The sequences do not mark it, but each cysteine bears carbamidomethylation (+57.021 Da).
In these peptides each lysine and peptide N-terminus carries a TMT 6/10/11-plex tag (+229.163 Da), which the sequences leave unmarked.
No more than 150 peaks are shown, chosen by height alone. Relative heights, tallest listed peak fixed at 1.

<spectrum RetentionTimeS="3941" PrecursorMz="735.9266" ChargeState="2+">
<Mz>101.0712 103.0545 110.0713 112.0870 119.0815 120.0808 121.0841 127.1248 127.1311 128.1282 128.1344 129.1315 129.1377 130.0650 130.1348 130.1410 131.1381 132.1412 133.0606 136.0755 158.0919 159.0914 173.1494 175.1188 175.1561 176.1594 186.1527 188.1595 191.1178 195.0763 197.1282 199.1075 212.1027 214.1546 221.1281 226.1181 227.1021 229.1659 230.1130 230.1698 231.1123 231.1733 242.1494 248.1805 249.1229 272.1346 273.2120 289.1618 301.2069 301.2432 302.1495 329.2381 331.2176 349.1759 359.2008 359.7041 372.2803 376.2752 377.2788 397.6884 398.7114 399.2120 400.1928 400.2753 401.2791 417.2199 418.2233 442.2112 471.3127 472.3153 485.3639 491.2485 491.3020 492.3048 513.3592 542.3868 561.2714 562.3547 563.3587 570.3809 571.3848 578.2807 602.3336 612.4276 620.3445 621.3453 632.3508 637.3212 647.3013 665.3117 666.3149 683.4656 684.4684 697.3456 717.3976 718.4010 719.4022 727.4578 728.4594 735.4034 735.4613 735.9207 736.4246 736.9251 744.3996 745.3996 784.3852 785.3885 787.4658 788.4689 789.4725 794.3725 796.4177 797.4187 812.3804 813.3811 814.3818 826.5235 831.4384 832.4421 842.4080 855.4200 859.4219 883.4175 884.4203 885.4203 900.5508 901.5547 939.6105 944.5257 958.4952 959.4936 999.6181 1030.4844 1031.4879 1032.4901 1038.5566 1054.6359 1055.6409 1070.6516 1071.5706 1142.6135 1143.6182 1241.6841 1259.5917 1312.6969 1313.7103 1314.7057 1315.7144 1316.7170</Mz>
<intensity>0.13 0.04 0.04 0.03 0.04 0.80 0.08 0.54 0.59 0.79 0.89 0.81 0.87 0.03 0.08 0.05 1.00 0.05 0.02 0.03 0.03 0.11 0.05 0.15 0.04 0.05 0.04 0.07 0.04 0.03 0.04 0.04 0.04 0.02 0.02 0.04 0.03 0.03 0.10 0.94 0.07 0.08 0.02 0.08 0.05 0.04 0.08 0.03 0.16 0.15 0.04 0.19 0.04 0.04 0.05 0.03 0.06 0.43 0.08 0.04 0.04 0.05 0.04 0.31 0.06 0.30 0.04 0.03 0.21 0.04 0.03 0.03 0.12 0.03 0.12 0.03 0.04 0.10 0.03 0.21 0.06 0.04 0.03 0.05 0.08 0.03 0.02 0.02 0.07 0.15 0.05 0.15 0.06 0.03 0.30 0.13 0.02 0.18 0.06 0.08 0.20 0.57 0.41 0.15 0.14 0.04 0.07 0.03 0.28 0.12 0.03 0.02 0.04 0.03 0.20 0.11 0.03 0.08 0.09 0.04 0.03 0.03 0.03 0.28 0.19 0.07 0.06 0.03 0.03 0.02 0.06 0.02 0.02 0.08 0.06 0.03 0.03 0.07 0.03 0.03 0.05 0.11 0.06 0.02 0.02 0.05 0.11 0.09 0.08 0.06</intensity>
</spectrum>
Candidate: VAIVDVIDQNR - confident, 99%
Theoretical neutral mass: 1469.8405 Da | Bond coverage: 10 of 10 | Order not shown by the fragments: none
Marked peaks: imm Q = 101.0712, imm R-NH3 = 112.0870, tag reporter = 127.1248, tag reporter = 127.1311, tag reporter = 128.1282, tag reporter = 128.1344, tag reporter = 129.1315, tag reporter = 129.1377, tag reporter = 130.1348, tag reporter = 130.1410, tag reporter = 131.1381, tag reporter+i = 132.1412, y1-NH3 = 158.0919, y1 = 175.1188, whole tag = 230.1698, whole tag+i = 231.1733, y2-NH3 = 272.1346, y2 = 289.1618, a1 = 301.2432, b1 = 329.2381, a2 = 372.2803, y3-H2O = 399.2120, y3-NH3 = 400.1928, b2 = 400.2753, b2+i = 401.2791, y3 = 417.2199, y3+i = 418.2233, a3 = 485.3639, b3 = 513.3592, b4 = 612.4276, b5 = 727.4578, b5+i = 728.4594, y6 = 744.3996, y6+i = 745.3996, b6 = 826.5235, y7 = 859.4219, b7 = 939.6105, y8 = 958.4952, y8+i = 959.4936, b8 = 1054.6359, b8+i = 1055.6409, y9 = 1071.5706, y10 = 1142.6135, y10+i = 1143.6182

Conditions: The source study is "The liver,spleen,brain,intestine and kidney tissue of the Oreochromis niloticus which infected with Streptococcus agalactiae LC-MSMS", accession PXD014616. The specimen is from Oreochromis niloticus niloticus. Experimental condition: fraction: 10. Protein digestion was performed with trypsin. Fragmentation was carried out by HCD, with Q Exactive as the instrument.